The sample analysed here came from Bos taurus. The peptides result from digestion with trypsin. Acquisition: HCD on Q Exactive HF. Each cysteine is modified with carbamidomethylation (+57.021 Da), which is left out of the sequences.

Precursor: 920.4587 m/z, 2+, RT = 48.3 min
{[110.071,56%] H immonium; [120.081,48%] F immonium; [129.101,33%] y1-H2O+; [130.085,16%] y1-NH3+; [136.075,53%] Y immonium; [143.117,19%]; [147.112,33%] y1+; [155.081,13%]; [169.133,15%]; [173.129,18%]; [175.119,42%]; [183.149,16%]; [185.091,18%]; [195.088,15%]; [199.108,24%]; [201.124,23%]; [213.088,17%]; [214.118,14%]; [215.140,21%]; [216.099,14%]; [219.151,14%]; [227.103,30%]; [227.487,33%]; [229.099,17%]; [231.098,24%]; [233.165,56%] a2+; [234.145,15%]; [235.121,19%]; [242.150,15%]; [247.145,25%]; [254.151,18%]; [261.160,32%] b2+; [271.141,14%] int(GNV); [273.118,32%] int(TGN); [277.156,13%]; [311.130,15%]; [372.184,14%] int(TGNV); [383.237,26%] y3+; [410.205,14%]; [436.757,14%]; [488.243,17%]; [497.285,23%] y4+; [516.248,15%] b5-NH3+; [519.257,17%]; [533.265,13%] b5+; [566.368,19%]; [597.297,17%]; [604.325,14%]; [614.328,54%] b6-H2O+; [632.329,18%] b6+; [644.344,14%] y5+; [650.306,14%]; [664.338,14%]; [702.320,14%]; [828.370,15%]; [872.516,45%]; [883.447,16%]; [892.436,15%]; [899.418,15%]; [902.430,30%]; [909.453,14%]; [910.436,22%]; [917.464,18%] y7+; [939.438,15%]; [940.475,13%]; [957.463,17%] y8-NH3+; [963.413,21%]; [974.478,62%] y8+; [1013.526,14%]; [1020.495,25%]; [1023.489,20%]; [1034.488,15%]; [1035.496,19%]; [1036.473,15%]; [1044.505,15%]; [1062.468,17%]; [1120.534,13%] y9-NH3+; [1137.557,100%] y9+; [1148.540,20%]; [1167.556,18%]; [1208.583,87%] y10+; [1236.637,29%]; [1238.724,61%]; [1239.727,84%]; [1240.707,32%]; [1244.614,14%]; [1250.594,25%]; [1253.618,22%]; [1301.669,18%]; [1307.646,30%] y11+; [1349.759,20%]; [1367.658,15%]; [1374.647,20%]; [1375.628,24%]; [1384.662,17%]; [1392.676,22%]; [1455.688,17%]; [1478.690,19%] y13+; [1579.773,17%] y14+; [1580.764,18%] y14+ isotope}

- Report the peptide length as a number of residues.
  Its length is 16 residues.

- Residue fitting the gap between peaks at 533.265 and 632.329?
  Delta = 99.064; match: valine (V) (residue mass 99.068).

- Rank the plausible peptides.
  FLTGNVAYGSWFNHVK
P(correct): 0.99

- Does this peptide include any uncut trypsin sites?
  Missed cleavages: none.